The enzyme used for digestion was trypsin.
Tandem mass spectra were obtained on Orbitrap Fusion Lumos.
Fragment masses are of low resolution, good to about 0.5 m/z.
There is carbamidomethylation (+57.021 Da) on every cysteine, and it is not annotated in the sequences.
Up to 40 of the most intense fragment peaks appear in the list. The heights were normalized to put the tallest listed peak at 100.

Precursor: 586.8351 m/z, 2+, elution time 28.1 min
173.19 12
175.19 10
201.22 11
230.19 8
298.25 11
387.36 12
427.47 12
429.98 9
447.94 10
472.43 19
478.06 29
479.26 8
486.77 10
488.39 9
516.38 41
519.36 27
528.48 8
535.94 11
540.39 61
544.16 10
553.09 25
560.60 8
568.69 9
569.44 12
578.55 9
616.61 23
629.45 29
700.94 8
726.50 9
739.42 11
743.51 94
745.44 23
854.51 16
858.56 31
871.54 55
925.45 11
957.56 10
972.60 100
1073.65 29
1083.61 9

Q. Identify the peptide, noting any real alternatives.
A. VTTQNIEIVR 99%

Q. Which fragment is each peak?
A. 175.19 -> y1, 387.36 -> y3, 516.38 -> y4, 629.45 -> y5, 743.51 -> y6, 871.54 -> y7, 972.60 -> y8, 486.77 -> y8++, 1073.65 -> y9, 201.22 -> b2, 726.50 -> y6-NH3, 854.51 -> y7-NH3, 427.47 -> y7-H2O++, 528.48 -> y9-H2O++, 173.19 -> a2

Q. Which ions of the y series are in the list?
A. y1, y3, y4, y5, y6, y7, y8 and y9.